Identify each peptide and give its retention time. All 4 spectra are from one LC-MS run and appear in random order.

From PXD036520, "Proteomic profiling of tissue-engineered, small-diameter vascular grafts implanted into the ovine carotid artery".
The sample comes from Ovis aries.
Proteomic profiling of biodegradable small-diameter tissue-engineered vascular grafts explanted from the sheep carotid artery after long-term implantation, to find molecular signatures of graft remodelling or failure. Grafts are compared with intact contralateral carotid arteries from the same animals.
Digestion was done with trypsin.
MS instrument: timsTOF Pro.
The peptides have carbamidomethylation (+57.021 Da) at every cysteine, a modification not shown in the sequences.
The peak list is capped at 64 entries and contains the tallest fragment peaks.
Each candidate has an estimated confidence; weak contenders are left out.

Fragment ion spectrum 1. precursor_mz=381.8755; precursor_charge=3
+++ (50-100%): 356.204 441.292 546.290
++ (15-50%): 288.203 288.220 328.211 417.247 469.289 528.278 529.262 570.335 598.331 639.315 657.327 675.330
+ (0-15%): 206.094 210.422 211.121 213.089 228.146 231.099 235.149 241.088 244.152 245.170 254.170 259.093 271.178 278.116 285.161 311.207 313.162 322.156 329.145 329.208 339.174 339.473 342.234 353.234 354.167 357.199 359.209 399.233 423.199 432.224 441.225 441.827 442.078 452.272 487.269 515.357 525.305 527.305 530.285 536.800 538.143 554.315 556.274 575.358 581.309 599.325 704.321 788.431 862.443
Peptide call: ARQLEEELR
ID confidence: 90%
Ions assigned:
ion	m/z
b2-NH3	211.121
b2	228.146
internal-EE-CO	231.099
b4^2+	235.149
internal-EE	259.093
y2-NH3	271.178
y2	288.203
a3	328.211
b3-NH3	339.174
b3	356.204
y3-H2O	399.233
y3	417.247
a4	441.292
b4	469.289
y4-H2O	528.278
y4-NH3	529.262
y4	546.290
a5	570.335
b5-NH3	581.309
b5	598.331
y5-H2O	657.327
y5	675.330
RT (min): 10.7

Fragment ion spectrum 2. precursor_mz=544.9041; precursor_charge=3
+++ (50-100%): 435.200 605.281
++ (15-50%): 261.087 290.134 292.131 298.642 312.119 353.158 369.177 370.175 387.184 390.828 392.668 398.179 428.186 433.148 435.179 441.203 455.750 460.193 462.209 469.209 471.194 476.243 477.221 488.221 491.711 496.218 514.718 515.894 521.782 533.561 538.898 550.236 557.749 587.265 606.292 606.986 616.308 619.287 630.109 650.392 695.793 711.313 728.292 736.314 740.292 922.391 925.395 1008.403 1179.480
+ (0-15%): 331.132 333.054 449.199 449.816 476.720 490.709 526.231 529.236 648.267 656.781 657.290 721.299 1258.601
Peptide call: SHQKN[+0.9840]DWMEAEEK
ID confidence: 90%
Ions assigned:
ion	m/z
b5-NH3^2+	290.134
b5^2+	298.642
b3	353.158
y3-H2O	387.184
b7^2+	449.199
y4	476.243
b8^2+	514.718
y12^3+	515.894
prec-H2O^3+	538.898
y5-H2O	587.265
y5	605.281
y11-H2O^2+	695.793
b6	711.313
y6	736.314
y7	922.391
RT (min): 10.2

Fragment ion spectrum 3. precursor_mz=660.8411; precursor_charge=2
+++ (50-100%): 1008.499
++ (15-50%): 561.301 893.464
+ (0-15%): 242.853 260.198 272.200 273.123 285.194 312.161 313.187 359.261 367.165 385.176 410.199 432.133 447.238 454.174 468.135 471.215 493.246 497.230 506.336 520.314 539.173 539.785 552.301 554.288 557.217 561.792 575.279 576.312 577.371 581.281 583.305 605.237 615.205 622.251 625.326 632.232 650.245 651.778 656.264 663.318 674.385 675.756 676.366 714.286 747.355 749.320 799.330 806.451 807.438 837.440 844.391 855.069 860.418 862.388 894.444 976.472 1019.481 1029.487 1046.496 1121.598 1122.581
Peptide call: AGALN[+0.9840]SNDAFVLK
ID confidence: 95%
Other possibilities: AGALNSN[+0.9840]DAFVLK [5%]
Ions assigned, taking the likeliest candidate:
ion	m/z
y2	260.198
a4	285.194
b4	313.187
y3	359.261
b5-H2O	410.199
y8^2+	447.238
b6-H2O	497.230
y4	506.336
y10-H2O^2+	552.301
y10^2+	561.301
y5	577.371
y12^2+	625.326
y6-H2O	674.385
y7	806.451
y8	893.464
y9	1008.499
y10	1121.598
RT (min): 31.2

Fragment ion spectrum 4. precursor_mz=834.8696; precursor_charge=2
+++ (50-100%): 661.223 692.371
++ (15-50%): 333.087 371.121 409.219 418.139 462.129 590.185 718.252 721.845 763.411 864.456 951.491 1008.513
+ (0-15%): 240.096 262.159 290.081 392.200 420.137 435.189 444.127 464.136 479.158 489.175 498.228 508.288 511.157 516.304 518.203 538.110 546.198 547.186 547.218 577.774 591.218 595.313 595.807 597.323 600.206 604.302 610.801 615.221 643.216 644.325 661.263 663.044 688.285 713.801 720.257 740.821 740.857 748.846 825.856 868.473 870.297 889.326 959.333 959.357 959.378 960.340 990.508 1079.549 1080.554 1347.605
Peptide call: [+43.0058]-ECEQAGSTAPSVFSR
ID confidence: 90%
Ions assigned:
ion	m/z
internal-CE	290.081
b2	333.087
y3	409.219
internal-CEQ	418.139
b3	462.129
internal-CEQA	489.175
y4	508.288
b4	590.185
y5	595.313
y12^2+	604.302
b5-H2O	643.216
b5	661.223
y6	692.371
b6	718.252
y14^2+	748.846
y7	763.411
prec-H2O^2+	825.856
y8	864.456
y9	951.491
b9-H2O	959.357
b9-NH3	960.340
y10-H2O	990.508
y10	1008.513
y11	1079.549
y11 isotope	1080.554
RT (min): 26.2